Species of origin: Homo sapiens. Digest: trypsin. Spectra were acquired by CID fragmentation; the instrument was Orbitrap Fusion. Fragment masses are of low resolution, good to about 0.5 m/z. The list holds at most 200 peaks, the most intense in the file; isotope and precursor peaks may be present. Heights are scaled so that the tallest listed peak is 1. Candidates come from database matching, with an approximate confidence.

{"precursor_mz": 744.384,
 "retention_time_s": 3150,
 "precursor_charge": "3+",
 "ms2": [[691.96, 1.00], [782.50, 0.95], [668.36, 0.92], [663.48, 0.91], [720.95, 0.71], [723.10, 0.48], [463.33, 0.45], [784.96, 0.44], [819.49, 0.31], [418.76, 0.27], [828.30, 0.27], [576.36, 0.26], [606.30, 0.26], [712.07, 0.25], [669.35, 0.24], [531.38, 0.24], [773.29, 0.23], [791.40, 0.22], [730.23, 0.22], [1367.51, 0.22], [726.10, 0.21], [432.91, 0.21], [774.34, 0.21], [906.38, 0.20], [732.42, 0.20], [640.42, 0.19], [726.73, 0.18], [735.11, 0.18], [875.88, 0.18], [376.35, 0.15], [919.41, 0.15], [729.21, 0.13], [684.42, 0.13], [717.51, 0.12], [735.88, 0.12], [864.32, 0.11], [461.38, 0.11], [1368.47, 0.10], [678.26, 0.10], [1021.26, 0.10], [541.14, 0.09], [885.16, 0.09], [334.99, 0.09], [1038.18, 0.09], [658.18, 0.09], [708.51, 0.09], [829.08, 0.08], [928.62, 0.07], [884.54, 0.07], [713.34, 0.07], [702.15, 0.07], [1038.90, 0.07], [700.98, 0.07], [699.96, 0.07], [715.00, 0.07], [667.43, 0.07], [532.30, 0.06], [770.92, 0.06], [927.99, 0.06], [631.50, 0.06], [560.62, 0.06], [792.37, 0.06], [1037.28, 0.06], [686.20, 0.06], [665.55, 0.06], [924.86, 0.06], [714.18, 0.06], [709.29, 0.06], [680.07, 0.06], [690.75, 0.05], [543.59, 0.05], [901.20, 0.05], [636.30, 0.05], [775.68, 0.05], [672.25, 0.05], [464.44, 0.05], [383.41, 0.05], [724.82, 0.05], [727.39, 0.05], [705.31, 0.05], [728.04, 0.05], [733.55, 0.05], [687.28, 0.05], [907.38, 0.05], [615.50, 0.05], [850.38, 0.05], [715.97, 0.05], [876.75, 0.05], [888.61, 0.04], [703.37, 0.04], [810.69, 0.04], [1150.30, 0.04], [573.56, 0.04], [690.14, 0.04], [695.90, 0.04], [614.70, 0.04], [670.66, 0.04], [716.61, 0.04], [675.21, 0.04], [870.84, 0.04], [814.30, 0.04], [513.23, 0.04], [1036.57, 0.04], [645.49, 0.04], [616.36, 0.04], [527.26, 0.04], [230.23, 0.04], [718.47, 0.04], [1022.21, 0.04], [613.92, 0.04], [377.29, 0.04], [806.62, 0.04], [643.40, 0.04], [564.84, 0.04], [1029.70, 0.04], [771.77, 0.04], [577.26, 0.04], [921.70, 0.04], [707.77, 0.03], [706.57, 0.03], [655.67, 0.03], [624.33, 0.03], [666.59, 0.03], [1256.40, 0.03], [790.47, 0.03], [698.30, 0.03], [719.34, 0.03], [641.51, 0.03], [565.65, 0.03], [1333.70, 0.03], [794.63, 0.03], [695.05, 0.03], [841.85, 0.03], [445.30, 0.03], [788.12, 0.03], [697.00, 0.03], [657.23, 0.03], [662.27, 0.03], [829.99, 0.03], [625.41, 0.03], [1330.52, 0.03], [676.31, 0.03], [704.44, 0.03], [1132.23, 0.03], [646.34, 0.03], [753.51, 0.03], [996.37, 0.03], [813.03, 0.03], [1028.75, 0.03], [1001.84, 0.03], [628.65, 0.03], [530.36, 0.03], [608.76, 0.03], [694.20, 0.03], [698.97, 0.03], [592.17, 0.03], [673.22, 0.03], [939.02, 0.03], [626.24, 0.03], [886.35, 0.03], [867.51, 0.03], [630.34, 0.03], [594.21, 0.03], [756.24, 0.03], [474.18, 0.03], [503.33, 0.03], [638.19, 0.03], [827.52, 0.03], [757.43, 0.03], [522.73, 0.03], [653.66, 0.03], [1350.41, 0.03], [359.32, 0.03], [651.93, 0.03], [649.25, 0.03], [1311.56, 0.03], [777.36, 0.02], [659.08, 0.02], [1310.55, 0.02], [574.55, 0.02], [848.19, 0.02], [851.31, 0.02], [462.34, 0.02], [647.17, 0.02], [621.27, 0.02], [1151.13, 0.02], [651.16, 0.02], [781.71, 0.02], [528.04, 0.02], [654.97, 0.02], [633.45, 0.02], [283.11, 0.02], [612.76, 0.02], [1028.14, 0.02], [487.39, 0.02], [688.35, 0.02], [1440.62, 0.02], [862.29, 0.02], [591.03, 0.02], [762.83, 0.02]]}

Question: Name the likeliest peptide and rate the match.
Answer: [+229.1629]-STLHPVGC[+57.0215]EDDQSLSK[+229.1629]
ID confidence: confident

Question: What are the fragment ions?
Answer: 334.99 is b4^2+, 376.35 is y1, 377.29 is y1 iso1, 432.91 is b6^2+, 461.38 is b7^2+, 463.33 is y2, 464.44 is y2 iso1, 531.38 is b3, 532.30 is b3 iso1, 541.14 is b8^2+, 576.36 is y3, 577.26 is y3 iso1, 606.30 is b9^2+, 640.42 is a4, 663.48 is y4 or b10^2+, 668.36 is b4, 669.35 is b4 iso1, 684.42 is y10^2+, 712.07 is b11-H2O^2+, 720.95 is b11^2+, 782.50 is y12^2+, 784.96 is b12^2+, 791.40 is y5, 792.37 is y5 iso1, 819.49 is b13-H2O^2+, 828.30 is b13^2+, 864.32 is b6, 875.88 is b14-H2O^2+, 885.16 is b14^2+, 906.38 is y6, 919.41 is b15-H2O^2+, 1021.26 is y7, 1022.21 is y7 iso1, 1310.55 is y9, 1311.56 is y9 iso1, 1367.51 is y10, 1368.47 is y10 iso1, 1440.62 is b11